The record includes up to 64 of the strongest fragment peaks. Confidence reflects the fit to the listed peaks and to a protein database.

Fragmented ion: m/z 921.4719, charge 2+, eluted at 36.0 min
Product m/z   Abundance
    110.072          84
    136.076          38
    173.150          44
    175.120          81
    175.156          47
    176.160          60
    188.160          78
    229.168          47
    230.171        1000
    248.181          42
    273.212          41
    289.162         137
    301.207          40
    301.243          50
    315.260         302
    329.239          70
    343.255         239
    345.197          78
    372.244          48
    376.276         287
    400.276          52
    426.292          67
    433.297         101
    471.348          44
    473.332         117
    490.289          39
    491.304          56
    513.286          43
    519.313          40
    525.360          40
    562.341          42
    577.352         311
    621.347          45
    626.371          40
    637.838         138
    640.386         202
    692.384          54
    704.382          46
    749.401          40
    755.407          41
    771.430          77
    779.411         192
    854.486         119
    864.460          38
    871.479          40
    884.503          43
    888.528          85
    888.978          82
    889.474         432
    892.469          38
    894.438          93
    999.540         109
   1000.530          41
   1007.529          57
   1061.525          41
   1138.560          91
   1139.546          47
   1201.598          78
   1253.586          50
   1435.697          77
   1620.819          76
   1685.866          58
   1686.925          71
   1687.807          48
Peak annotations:
* 376.28 = y1
* 433.30 = y2
* 577.35 = y4
* 692.38 = y5
* 779.41 = y6
* 894.44 = y7
* 1007.53 = y8
* 1138.56 = y9
* 1253.59 = y10
* 343.26 = b1
* 490.29 = b2
* 704.38 = b4
* 1435.70 = y12-CH4SO
* 426.29 = b2-CH4SO
* 525.36 = b3-CH4SO
* 640.39 = b4-CH4SO
* 771.43 = b5-CH4SO
* 999.54 = b7-CH4SO
* 1201.60 = b9-CH4SO
* 315.26 = a1
* 889.47 = precursor-CH4SO 2+
* 230.17 = intact tag
Possible sequences:
1) (+229.16)-IM(+15.99)VDMLDSDGSGK(+229.16) (prob. 99%)
Modifications: a TMT 6/10/11-plex tag on the N-terminus, oxidation on M2 and a TMT 6/10/11-plex tag on K13
Molecular formula: C71[13C]8H134N16[15N]2O27S2
Theoretical neutral mass: 1840.9316 Da
Precursor error: -1.3 ppm
Bond coverage: 11 of 12
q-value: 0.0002
Protein match: Calpain-2 catalytic subunit (CAPN2, P17655)
Location: 579-591
Taxon: Homo sapiens
Residues the ladder does not order: G10-S11

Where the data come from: Organism: Homo sapiens. The sample: run type: fraction series; material: synovial tissue; mixed groups: rheumatoid arthritis pools and osteoarthritis pools; extract: high pH reversed-phase peptide fraction. Proteins were subjected to digestion with trypsin. Instrument used: Q Exactive. Fragmentation used: HCD.